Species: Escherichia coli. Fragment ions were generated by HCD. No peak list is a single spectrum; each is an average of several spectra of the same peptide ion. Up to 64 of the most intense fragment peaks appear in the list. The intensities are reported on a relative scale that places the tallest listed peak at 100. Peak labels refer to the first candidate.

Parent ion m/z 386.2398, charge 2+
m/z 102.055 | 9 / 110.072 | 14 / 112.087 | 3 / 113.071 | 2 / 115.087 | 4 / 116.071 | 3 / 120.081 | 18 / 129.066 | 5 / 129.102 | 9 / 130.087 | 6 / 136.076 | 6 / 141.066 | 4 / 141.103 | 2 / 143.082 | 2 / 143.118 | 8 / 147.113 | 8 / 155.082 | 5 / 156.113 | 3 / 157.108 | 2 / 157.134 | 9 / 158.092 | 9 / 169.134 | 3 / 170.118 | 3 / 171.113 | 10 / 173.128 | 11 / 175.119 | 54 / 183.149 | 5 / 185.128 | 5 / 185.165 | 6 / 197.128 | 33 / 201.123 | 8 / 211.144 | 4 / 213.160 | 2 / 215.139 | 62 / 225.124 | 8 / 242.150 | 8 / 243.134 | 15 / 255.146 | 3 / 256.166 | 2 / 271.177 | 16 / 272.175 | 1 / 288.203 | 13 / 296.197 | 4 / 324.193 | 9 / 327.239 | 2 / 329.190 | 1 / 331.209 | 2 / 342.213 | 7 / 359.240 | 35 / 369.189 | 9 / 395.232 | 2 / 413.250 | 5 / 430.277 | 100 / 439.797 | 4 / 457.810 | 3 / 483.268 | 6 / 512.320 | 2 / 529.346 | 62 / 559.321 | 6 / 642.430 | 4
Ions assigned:
ion	m/z
y4	430.277
y5	529.346
a2	215.139
y1	175.119
y3	359.240
y2-NH3	271.177
b2	243.134
y2	288.203
internal VA	171.113
internal AI-CO	157.134
y1-NH3	158.092
b3-H2O	324.193
a1	102.055
b2-H2O	225.124
internal VAA	242.150
internal VA-CO	143.118
internal LV-CO	185.165
internal AI	185.128
internal AA-CO	115.087
y6	642.430
imm R-NH3	112.087
b4-H2O	395.232
internal AAI	256.166
y5-NH3	512.320
internal LV	213.160
internal AA	143.082
y1-H2O	157.108
y2-NH3 isotope	272.175
Putative peptide: ELVAAIR - 0.99
Modified residues: none | Elemental formula: C34H62N10O10 | Matched intensity: 70% | Backbone bonds with an ion: 6 of 6 | Protein match: 4-aminobutyrate aminotransferase PuuE (puuE, P50457) | Residues: 219-225 | Species: Escherichia coli | Stretches of unproven order: none